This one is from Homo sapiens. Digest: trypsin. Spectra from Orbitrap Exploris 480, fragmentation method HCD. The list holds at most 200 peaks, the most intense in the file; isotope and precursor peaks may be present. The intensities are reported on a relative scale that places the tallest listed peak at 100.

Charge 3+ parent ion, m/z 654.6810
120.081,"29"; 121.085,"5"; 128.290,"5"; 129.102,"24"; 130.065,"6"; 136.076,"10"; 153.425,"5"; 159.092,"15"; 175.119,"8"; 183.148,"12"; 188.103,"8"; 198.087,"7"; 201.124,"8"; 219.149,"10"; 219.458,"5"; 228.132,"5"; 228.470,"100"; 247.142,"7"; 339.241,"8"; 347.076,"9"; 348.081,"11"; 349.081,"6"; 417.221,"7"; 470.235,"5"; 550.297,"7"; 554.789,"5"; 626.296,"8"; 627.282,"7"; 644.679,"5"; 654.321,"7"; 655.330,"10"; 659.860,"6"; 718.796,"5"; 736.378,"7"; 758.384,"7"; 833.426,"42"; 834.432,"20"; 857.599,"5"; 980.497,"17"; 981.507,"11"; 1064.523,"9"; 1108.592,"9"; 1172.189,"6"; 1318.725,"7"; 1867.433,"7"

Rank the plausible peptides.
QSIEWPLKFPWEFVR, 0.99

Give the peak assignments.
mz,ion
175.119,y1
550.297,y4
736.378,y5
833.426,y6
417.221,y6++
980.497,y7
1108.592,y8
1318.725,y10
659.860,y10++
198.087,b2-H2O
626.296,b5-H2O
627.282,b5-NH3
188.103,a2
339.241,internal PLK
120.081,Imm-F
159.092,Imm-W
121.085,Imm-F 13C
834.432,y6 13C
981.507,y7 13C

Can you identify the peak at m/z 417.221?
What appears at m/z 417.221 is y6++, namely the last 6 residues (PWEFVR), charge 2+.